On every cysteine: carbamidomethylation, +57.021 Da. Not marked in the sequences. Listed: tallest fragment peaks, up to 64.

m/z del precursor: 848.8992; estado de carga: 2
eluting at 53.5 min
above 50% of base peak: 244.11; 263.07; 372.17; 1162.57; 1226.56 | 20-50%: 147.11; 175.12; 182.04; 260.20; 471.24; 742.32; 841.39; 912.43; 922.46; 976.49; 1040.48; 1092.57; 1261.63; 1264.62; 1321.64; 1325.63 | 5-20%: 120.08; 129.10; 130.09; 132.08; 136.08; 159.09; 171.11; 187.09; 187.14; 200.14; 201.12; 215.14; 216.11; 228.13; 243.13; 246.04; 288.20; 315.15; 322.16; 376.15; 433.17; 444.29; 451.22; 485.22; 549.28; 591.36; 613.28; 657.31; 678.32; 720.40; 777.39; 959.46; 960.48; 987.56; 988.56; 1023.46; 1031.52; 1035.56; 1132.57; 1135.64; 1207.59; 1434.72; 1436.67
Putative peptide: GWQVWQAVEQYM(ox)R
Conf.: confident
Precursor mass error: +0.6 ppm; Bonds covered: 11 of 12; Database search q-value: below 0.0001; Protein: Threonine--tRNA ligase (thrS, Q0KBZ3); Species: Cupriavidus necator; Order taken from the database: G1-W2
Fragment assignments: immonium Y (136.08) | immonium W (159.09) | int(AV) (171.11) | y1 (175.12) | int(QV-CO) (200.14) | a2 (216.11) | int(QV) (228.13) | b2 (244.11) | int(WQ) (315.15) | y2 (322.16) | b3 (372.17) | b4 (471.24) | y3 (485.22) | y4-CH4SO (549.28) | y4 (613.28) | b5 (657.31) | y5-CH4SO (678.32) | y5 (742.32) | y6-CH4SO (777.39) | y6 (841.39) | y7 (912.43) | y8-CH4SO (976.49) | y8-NH3 (1023.46) | y8 (1040.48) | y9-CH4SO (1162.57) | y9 (1226.56) | y10-CH4SO (1261.63) | y10 (1325.63) | y11-NH3 (1436.67)

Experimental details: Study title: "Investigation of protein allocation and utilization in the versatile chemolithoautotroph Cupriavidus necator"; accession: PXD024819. Material from Cupriavidus necator H16 was analysed. Conditions of this sample: strain: H16 (DSM 428); genome: GCA_000009285.2; material: whole cells; setting: chemostat steady state; medium: minimal medium, ammonium limitation (fructose carbon source); dilution rate: 0.25 per hour. Proteins were digested with trypsin. Instrument = Q Exactive HF; fragmentation = HCD.